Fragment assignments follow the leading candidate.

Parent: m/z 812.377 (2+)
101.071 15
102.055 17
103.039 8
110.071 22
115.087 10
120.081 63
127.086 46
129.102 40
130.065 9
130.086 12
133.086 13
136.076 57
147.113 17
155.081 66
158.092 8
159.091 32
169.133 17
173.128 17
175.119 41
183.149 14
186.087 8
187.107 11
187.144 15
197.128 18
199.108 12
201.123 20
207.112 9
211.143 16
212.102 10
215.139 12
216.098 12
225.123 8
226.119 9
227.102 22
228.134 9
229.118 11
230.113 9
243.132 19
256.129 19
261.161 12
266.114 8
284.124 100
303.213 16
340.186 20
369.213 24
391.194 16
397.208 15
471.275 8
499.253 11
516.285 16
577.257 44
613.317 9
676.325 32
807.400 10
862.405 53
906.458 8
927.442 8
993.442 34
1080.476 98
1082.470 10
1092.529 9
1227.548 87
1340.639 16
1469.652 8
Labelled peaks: 175.119 = y1 +R, 391.194 = y3 +SE, 577.257 = y5 +GE, 676.325 = y6 +V, 862.405 = y7 +W, 993.442 = y8 +M, 1080.476 = y9 +S, 1227.548 = y10 +F, 1340.639 = y11 +L, 155.081 = b2 +GP, 284.124 = b3 +E, 397.208 = b4 +L, 158.092 = y1-NH3, 266.114 = b3-H2O, 127.086 = a2, 256.129 = a3, 369.213 = a4, 199.108 = int PE-CO, 215.139 = int EL-CO, 225.123 = int EL-H2O, 227.102 = int PE, 243.132 = int EL, 261.161 = int LF, 340.186 = int PEL, 102.055 = imm E, 120.081 = imm F, 159.091 = imm W
Top hit: GPELFSMWVGESER
Match confidence: 99%
Formula: C72H106N18O23S
Bonds covered: 10 of 13
Protein's organism: Drosophila melanogaster
Neutral mass: 1622.739 Da

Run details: The sample comes from Drosophila melanogaster. The protein sample was treated with trypsin for digestion. The instrument in this experiment was Q Exactive; ions were fragmented by HCD.